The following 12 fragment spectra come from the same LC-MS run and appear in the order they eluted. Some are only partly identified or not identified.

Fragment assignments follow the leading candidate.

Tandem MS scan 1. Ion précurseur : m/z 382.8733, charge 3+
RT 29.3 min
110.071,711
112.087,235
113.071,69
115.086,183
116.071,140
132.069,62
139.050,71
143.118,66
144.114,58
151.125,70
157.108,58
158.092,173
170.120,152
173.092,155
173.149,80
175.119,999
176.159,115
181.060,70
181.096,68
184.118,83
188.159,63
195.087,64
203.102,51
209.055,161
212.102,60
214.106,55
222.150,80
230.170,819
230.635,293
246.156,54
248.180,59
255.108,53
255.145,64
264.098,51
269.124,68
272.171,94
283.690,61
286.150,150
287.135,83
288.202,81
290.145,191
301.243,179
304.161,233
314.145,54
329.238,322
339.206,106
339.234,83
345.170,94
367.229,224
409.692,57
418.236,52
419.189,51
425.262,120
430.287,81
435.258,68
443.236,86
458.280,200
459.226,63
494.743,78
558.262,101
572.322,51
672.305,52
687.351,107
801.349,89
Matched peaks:
  175.119 y1
  304.161 y2
  230.635 y3 2+
  345.170 y5 2+
  409.692 y6 2+
  329.238 b1
  458.280 b2
  572.322 b3
  687.351 b4
  157.108 y1-H2O
  158.092 y1-NH3
  286.150 y2-H2O
  287.135 y2-NH3
  443.236 y3-NH3
  558.262 y4-NH3
  672.305 y5-NH3
  801.349 y6-NH3
  301.243 a1
  430.287 a2
  112.087 Imm-R-NH3
  230.170 tag ion
First choice: [TMT6plex]-VENDRER (confidence 95%)
Calculated mass: 1145.5992 Da
Precursor error: -1.0 ppm

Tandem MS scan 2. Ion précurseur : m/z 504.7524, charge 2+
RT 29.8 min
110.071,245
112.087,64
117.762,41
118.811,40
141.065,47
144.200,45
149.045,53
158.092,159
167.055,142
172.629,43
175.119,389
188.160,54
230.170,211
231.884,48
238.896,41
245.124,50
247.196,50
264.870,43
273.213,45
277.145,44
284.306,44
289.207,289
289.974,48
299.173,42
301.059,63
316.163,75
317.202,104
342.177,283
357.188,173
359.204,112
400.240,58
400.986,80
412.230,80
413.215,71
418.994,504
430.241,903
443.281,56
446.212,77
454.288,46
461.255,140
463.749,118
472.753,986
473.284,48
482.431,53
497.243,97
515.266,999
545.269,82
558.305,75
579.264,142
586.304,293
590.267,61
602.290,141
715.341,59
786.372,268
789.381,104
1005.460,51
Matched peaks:
  175.119 y1
  359.204 y3
  430.241 y4
  545.269 y5
  317.202 b1
  579.264 b3
  158.092 y1-NH3
  245.124 y2-NH3
  342.177 y3-NH3
  412.230 y4-H2O
  413.215 y4-NH3
  400.240 b2-CH4SO
  515.266 b3-CH4SO
  586.304 b4-CH4SO
  289.207 a1
  472.753 prec-CH4SO 2+
  112.087 Imm-R-NH3
  230.170 tag ion
First choice: [TMT6plex]-SM[Oxidation]DAPSR (confidence 85%)
Calculated mass: 1007.4909 Da
Precursor error: -0.6 ppm

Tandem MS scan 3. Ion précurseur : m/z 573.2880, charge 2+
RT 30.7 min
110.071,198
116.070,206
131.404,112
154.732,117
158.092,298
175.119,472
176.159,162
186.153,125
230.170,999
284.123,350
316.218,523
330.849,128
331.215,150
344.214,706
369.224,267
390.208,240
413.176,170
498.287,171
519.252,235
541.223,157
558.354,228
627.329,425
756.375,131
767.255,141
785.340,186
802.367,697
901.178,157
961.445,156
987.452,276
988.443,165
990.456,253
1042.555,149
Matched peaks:
  175.119 y1
  390.208 y3
  519.252 y4
  802.367 y7
  344.214 b1
  498.287 b3
  627.329 b4
  756.375 b5
  158.092 y1-NH3
  785.340 y7-NH3
  316.218 a1
  284.123 int PGE
  541.223 int PGEEQ
  230.170 tag ion
First choice: [TMT6plex]-NPGEEQSR (confidence 60%)

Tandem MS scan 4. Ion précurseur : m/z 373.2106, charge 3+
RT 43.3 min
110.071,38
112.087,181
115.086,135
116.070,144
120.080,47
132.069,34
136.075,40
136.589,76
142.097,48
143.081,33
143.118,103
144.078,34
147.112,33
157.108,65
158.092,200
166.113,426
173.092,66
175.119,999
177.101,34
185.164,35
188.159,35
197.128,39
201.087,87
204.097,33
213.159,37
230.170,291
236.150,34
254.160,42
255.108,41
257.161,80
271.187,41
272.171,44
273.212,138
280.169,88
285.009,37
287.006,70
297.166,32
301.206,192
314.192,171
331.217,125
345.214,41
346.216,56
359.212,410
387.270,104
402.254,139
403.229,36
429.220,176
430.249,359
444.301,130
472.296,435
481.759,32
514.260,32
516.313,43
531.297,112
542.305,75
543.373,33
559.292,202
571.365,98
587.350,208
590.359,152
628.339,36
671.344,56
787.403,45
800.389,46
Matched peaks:
  175.119 y1
  331.217 y2
  166.113 y2 2+
  280.169 y4 2+
  301.206 b1
  430.249 b2
  559.292 b3
  787.403 b5
  157.108 y1-H2O
  158.092 y1-NH3
  314.192 y2-NH3
  429.220 y3-NH3
  542.305 y4-NH3
  671.344 y5-NH3
  800.389 y6-NH3
  273.212 a1
  402.254 a2
  531.297 a3
  514.260 int ELDR
  112.087 Imm-R-NH3
  230.170 tag ion
First choice: [TMT6plex]-AEELDRR (confidence 70%)

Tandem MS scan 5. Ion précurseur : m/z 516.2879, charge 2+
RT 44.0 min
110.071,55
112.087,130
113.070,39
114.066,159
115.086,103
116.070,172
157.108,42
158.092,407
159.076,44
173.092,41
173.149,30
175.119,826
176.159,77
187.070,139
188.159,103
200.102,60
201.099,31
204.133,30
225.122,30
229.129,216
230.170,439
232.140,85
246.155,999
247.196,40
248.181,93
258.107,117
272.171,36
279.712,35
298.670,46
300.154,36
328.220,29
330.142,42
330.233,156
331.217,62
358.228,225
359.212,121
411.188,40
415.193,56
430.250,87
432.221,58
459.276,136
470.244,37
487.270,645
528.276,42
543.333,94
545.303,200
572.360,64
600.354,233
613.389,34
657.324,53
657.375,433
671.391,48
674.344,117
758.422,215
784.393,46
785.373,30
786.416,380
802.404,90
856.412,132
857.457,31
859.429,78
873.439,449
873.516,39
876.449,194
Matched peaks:
  175.119 y1
  246.155 y2
  432.221 y4
  545.303 y5
  674.344 y6
  358.228 b1
  487.270 b2
  600.354 b3
  657.375 b4
  786.416 b5
  857.457 b6
  157.108 y1-H2O
  158.092 y1-NH3
  229.129 y2-NH3
  415.193 y4-NH3
  528.276 y5-NH3
  657.324 y6-NH3
  470.244 b2-NH3
  330.233 a1
  459.276 a2
  572.360 a3
  758.422 a5
  159.076 int GE-CO
  187.070 int GE
  258.107 int GEA
  300.154 int ELG
  112.087 Imm-R-NH3
  230.170 tag ion
First choice: [TMT6plex]-QELGEAR (confidence 60%); or [TMT6plex]-EQLADAR (confidence 10%)

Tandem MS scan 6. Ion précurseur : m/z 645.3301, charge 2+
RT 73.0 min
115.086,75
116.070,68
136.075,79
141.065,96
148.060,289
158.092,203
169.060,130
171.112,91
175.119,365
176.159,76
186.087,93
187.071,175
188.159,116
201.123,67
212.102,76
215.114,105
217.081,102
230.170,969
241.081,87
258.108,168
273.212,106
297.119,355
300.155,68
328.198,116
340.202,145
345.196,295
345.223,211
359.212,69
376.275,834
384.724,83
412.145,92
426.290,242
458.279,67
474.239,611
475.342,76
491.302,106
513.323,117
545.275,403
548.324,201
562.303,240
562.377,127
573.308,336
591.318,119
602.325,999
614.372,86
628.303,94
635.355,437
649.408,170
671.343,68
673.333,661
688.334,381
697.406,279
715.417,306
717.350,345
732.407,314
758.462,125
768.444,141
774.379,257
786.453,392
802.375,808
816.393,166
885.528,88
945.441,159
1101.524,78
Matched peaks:
  175.119 y1
  602.325 y5
  717.350 y6
  458.279 b2
  573.308 b3
  688.334 b4
  158.092 y1-NH3
  230.170 tag ion
First choice: [TMT6plex]-IDDDANLER (confidence 55%)

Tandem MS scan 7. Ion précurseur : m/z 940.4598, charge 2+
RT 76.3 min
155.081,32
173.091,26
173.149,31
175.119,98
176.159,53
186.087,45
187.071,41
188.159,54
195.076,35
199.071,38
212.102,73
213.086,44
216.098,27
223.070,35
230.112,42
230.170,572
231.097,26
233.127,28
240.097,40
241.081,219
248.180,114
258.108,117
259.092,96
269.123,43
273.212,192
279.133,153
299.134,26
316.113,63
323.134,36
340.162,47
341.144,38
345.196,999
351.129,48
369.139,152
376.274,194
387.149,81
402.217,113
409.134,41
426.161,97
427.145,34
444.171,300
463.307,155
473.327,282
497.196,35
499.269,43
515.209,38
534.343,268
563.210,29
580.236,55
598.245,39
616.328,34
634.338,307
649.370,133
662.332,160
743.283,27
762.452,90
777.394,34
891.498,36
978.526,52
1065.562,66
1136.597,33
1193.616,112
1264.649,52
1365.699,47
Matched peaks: no assignments
First choice: unassigned

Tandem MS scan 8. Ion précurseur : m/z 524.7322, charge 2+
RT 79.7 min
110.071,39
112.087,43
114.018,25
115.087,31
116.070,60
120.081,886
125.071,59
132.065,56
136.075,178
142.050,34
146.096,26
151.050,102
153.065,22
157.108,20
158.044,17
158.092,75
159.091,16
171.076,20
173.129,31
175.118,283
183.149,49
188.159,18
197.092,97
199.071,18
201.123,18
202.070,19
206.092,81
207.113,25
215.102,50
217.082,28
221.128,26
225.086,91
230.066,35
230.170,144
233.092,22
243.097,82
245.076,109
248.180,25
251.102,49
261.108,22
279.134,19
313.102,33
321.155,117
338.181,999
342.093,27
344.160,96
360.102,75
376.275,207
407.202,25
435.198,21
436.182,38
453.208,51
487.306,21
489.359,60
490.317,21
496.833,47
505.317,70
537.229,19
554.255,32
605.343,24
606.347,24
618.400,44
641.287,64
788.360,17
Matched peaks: no assignments
First choice: unknown

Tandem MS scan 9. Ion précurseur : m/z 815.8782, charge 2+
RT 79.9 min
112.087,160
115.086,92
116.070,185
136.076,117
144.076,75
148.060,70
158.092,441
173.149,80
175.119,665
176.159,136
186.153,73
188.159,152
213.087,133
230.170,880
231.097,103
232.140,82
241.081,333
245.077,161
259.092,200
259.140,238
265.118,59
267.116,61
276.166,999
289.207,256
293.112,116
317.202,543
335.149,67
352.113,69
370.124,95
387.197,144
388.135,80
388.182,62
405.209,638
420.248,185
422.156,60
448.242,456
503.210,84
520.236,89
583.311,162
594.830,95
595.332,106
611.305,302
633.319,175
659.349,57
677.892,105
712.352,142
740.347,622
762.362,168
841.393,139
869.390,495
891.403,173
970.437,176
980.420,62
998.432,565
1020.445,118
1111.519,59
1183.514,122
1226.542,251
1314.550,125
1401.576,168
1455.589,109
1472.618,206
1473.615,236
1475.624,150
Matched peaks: no assignments
First choice: unassigned

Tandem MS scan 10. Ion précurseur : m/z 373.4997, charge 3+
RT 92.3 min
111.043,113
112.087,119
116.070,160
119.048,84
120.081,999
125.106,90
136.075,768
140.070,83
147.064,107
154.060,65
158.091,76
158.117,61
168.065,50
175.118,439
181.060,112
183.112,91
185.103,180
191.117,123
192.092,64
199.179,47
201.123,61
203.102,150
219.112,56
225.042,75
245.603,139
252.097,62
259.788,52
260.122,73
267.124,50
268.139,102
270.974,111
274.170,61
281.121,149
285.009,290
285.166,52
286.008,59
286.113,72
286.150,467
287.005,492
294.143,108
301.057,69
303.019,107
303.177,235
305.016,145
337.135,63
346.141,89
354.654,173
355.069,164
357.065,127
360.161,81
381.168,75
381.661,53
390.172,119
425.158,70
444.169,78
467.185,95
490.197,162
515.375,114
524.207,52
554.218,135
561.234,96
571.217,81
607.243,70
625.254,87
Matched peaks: no assignments
First choice: no reliable match

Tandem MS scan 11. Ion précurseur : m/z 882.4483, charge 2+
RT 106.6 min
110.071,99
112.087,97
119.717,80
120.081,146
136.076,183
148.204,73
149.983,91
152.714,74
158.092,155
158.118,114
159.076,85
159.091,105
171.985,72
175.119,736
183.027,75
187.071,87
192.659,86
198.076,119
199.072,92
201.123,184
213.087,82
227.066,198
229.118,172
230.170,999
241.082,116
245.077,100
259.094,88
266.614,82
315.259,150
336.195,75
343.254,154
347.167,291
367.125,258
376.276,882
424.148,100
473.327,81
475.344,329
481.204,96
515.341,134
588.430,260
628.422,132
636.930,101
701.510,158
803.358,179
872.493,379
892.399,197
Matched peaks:
  175.119 y1
  347.167 y3
  892.399 y8
  343.254 b1
  515.341 b3
  628.422 b4
  872.493 b6
  158.092 y1-NH3
  315.259 a1
  112.087 Imm-R-NH3
  230.170 tag ion
First choice: [TMT6plex]-ITALEDISTEDGDR (confidence 80%)

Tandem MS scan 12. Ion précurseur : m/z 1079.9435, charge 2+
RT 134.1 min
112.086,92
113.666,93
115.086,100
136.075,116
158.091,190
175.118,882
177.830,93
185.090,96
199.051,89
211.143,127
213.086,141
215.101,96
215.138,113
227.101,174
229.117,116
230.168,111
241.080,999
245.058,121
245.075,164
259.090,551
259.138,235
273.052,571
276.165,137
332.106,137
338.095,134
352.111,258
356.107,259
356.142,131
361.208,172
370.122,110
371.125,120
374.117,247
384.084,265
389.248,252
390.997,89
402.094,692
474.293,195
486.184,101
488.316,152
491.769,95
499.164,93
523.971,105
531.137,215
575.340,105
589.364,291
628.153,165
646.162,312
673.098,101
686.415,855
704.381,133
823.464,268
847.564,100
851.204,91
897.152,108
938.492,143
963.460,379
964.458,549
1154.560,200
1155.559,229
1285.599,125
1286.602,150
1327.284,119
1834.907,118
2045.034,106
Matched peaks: no assignments
First choice: no peptide assigned
Seems to contain ions of: [TMT6plex]-MLTESGDPEEEEEEEEELVDPLTTVR [z=3] - y1 175.118, b2 474.293, b3 575.340, y5 589.364, y6 686.415, b4 704.381, b7 963.460

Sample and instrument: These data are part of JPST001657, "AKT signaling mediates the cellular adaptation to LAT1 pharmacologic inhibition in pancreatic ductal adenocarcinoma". Species: Homo sapiens. Experimental condition: strain: MIA PaCa-2; material: cells. Cleavage enzyme: trypsin. Source instrument: Q Exactive.